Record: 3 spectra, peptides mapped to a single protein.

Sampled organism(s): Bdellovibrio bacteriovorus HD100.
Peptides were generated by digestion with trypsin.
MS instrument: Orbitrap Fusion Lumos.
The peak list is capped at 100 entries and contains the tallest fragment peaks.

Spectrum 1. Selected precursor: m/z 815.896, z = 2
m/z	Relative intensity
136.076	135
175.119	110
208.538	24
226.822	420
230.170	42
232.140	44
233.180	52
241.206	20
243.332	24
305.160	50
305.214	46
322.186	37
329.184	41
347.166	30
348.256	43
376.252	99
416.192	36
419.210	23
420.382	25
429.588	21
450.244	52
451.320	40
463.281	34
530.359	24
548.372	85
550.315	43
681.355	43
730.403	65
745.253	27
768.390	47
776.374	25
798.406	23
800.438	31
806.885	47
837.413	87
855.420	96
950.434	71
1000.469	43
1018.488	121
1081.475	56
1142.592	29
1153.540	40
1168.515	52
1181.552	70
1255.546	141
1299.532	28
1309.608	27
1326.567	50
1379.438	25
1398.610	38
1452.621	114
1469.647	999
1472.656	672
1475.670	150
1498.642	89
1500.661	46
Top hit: [+304.2071]-ASSMSSYYQFR (99%)
Fragment matches: 1255.546: y10, 136.076: imm Y, 1018.488: b7, 175.119: y1, 376.252: b1, 855.420: b6, 837.413: b6-H2O, 950.434: y7, 1181.552: b8, 1081.475: y8, 1168.515: y9, 450.244: y3, 305.160: y2-NH3, 806.885: p-H2O²⁺, 768.390: b5, 305.214: tag ion, 1000.469: b7-H2O, 550.315: b3, 348.256: a1, 681.355: b4, 322.186: y2, 463.281: b2, 1309.608: b9, 776.374: y5

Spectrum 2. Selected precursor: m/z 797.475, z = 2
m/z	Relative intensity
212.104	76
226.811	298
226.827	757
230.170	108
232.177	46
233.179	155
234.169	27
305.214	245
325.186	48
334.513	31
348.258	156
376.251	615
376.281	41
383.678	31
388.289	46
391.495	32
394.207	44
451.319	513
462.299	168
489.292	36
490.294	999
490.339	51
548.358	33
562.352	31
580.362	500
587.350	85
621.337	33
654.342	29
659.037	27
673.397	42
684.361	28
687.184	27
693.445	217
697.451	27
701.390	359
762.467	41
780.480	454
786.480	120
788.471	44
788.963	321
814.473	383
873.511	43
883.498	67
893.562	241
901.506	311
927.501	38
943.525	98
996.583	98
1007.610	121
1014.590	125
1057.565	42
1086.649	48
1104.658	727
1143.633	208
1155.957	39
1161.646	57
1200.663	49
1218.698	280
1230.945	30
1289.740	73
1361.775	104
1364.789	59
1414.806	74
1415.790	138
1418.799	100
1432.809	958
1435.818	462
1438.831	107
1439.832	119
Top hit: [+304.2071]-ANPNLSIEK[+304.2071] (99%)
Fragment matches: 490.294: b2, 1104.658: y7, 376.251: b1, 451.319: y1, 580.362: y2, 780.480: y4, 814.473: b5, 701.390: b4, 788.963: p-NH3²⁺, 901.506: b6, 1218.698: y8, 305.214: tag ion, 893.562: y5, 693.445: y3, 1143.633: b8, 462.299: a2, 348.258: a1, 1014.590: b7, 1007.610: y6, 786.480: a5, 996.583: b7-H2O, 587.350: b3, 212.104: internal NP, 883.498: b6-H2O, 1086.649: y7-H2O, 325.186: internal PNL, 788.471: p-H2O²⁺, 873.511: a6, 673.397: a4, 762.467: y4-H2O, 562.352: y2-H2O, 654.342: internal PNLSIE, 684.361: b4-NH3

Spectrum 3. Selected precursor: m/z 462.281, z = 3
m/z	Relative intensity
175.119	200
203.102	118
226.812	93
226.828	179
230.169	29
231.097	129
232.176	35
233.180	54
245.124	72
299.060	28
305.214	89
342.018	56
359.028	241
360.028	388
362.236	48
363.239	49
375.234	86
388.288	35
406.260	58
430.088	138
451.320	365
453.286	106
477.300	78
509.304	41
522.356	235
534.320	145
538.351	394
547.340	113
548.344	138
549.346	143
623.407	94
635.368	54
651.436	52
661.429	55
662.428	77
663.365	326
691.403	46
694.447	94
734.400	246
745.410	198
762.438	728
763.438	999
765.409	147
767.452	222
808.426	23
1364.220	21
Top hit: [+304.2071]-TAGEALSK[+304.2071] (99%)
Fragment matches: 538.351: y2, 451.320: y1, 663.365: b4, 734.400: b5, 534.320: b3, 305.214: tag ion, 477.300: b2, 406.260: b1, 635.368: a4, 651.436: y3

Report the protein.
EcxA zinc-binding domain-containing protein (Bd3137, Q6MIL8).